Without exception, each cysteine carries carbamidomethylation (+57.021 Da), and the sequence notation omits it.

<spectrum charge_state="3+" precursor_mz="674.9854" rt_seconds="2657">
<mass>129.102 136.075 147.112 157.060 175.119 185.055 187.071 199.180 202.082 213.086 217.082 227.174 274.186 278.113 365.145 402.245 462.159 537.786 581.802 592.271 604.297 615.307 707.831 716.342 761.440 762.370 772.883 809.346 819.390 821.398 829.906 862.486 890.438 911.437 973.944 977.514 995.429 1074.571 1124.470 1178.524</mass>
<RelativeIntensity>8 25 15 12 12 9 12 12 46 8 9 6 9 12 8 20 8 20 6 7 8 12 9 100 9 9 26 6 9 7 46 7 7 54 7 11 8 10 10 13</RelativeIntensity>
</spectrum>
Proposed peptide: NSYNLPRPMMTNSDLNR
Conf.: 0.99
Mods: none | Formula: C83H135N27O28S2 | Theoretical neutral mass: 2021.9411 Da | Mass error: -3.3 ppm | Backbone bonds with an ion: 9 of 16
Peak annotations:
ion	m/z
y12++	716.342
y15++	911.437
b2+	202.082
y14++	829.906
y13++	772.883
Imm-Y	136.075
y3+	402.245
y10+	1178.524
int(YN)	278.113
y1+	175.119
y12-NH3++	707.831
b2-NH3+	185.055
y7+	819.390
b4-NH3+	462.159
y5+	604.297
b3+	365.145
y14-NH3++	821.398
b5+	592.271

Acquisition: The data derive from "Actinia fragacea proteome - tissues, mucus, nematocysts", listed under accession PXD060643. Sample from Actinia fragacea. Sample conditions: material: nematocysts; extract: SDT buffer protein extract, trypsin digest. Proteolysis: trypsin. Acquisition was done on Q Exactive HF.